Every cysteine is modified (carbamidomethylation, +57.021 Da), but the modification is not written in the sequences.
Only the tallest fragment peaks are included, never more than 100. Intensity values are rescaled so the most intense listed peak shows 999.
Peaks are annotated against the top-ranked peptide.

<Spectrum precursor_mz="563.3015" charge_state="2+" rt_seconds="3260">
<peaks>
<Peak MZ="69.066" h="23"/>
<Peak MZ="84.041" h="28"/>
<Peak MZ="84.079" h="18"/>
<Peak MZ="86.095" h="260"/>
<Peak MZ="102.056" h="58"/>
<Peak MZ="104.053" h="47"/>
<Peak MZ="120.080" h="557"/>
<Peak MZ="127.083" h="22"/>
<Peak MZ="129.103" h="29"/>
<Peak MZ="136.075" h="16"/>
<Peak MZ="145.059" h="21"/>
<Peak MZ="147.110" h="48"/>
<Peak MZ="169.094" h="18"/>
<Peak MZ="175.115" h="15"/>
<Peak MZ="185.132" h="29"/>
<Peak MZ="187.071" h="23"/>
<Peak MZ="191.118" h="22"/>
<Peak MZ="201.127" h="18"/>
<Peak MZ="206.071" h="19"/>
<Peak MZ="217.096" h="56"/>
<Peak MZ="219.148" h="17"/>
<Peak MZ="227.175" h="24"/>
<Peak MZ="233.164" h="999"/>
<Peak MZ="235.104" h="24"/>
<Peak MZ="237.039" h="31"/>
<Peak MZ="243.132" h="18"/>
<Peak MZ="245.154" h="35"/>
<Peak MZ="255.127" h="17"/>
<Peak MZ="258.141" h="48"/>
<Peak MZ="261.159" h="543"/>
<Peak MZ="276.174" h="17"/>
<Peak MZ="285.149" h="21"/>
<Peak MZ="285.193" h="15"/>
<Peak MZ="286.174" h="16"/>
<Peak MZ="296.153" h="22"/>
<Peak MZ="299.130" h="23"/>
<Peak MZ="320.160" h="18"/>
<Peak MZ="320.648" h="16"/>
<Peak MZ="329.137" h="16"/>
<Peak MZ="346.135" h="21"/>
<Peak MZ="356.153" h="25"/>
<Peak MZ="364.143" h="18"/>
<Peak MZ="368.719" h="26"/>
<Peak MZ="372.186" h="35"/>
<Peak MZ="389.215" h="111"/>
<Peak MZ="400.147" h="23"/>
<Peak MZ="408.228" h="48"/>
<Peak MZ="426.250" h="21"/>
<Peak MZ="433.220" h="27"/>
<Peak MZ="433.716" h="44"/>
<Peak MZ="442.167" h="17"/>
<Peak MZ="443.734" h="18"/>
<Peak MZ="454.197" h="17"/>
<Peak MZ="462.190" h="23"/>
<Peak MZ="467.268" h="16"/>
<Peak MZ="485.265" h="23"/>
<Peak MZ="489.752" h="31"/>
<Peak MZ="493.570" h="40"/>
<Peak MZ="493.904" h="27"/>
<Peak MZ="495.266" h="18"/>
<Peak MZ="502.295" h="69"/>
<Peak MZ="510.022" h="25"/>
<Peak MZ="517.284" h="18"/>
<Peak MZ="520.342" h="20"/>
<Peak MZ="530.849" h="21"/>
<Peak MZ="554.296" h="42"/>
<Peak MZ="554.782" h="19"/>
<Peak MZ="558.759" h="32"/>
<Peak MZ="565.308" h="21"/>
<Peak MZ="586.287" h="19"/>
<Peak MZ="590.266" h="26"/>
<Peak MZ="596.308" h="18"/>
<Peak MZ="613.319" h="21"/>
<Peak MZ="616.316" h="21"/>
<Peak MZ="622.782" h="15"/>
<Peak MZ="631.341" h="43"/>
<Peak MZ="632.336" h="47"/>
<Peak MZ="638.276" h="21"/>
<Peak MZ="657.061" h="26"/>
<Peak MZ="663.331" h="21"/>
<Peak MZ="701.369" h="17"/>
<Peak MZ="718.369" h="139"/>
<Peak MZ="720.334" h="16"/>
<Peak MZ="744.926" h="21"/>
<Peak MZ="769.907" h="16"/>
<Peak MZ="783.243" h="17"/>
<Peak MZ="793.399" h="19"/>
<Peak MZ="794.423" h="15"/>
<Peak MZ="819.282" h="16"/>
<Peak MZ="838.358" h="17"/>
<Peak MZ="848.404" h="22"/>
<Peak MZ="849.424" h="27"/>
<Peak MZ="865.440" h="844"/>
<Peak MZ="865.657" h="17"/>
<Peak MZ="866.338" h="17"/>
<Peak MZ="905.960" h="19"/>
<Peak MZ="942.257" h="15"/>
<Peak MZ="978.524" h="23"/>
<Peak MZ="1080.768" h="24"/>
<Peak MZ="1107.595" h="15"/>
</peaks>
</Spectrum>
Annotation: y1 = 147.110, y3 = 389.215, y4 = 502.295, y5 = 631.341, y6 = 718.369, y7 = 865.440, y7 2+ = 433.220, y8 = 978.524, b2 = 261.159, b3 = 408.228, b4 = 495.266, y1-H2O = 129.103, y2-NH3 = 258.141, y3-NH3 = 372.186, y4-NH3 = 485.265, y5-H2O = 613.319, y7-NH3 = 848.404, a2 = 233.164, a4 = 467.268, prec-H2O 2+ = 554.296, prec-NH3 2+ = 554.782, int EI = 243.132, Imm-K-NH3 = 84.079, Imm-L/I = 86.095, Imm-E = 102.056, Imm-F = 120.080
Matches:
1) FIFSEINQK (confidence 99%)
PTMs: none | Chemical formula: C53H80N12O15 | Error: +1.6 ppm | Measured neutral mass: 1124.588 Da | Residues the ladder does not order: N7-Q8

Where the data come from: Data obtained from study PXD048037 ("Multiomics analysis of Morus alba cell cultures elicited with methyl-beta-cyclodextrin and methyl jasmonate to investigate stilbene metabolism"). The sample was prepared from Morus alba. The sample: material: suspension culture cells; extract: total protein, phenol extraction, tryptic digest. The protein sample was treated with trypsin for digestion. Instrument and fragmentation method: 6550 iFunnel Q-TOF LC/MS, CID.